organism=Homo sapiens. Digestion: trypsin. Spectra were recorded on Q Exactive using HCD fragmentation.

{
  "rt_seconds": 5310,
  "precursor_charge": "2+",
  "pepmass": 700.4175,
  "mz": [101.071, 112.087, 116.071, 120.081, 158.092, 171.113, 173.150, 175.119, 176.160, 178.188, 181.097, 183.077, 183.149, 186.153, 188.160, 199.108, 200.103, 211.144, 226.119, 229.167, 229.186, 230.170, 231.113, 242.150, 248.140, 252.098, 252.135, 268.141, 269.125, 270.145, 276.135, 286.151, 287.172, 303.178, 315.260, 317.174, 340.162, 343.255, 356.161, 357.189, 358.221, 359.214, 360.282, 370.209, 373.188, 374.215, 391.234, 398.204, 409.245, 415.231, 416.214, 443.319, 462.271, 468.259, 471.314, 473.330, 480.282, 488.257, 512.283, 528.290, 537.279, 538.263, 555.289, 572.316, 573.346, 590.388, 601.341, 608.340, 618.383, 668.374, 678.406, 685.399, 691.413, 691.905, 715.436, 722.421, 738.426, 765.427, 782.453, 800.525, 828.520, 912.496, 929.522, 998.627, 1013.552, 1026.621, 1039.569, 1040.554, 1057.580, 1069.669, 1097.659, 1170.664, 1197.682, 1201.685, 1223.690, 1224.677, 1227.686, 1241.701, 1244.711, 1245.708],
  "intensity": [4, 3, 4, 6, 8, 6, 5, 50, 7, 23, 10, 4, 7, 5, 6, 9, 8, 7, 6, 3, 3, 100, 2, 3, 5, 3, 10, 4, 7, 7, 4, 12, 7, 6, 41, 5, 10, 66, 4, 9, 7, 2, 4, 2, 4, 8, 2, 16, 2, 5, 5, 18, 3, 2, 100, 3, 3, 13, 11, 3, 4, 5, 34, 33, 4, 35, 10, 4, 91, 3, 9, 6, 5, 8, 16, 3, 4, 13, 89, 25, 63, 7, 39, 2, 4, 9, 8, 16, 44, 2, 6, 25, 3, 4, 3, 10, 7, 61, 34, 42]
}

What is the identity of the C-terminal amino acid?
It is arginine (R).

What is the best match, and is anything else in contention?
(tmt)-LQFPLPTAQR (very high, 99%)

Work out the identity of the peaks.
{"230.170": "whole tag", "471.314": "b2+", "618.383": "b3+", "782.453": "y7+", "343.255": "b1+", "828.520": "b5+", "175.119": "y1+", "1057.580": "y9+", "315.260": "a1+", "929.522": "y8+", "590.388": "a3+", "555.289": "y5-NH3+", "572.316": "y5+", "800.525": "a5+", "443.319": "a2+", "1040.554": "y9-NH3+", "398.204": "int PTAQ", "715.436": "b4+", "765.427": "y7-NH3+", "286.151": "y2-NH3+", "252.135": "int PTA-H2O", "181.097": "int PT-H2O", "199.108": "int PT", "357.189": "y3-NH3+", "1026.621": "b7+", "158.092": "y1-NH3+", "374.215": "y3+", "691.905": "precursor-NH3++", "200.103": "int AQ", "1039.569": "y9-H2O+", "270.145": "int PTA", "183.149": "int PL-CO", "211.144": "int PL", "912.496": "y8-NH3+", "120.081": "immonium F", "303.178": "y2+", "1097.659": "b8+", "685.399": "y6+", "171.113": "int PT-CO", "691.413": "precursor-H2O++", "248.140": "int QF-CO", "608.340": "int PLPTAQ", "373.188": "int QFP", "276.135": "int QF", "101.071": "immonium Q", "112.087": "immonium R-NH3", "480.282": "int PLPTA", "668.374": "y6-NH3+", "998.627": "a7+", "1069.669": "a8+", "409.245": "int PLPT"}

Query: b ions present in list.
b1, b2, b3, b4, b5, b7 and b8.

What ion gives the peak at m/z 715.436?
Peak at m/z 715.436, assigned b4+: the first 4 residues (LQFP), charge 1+.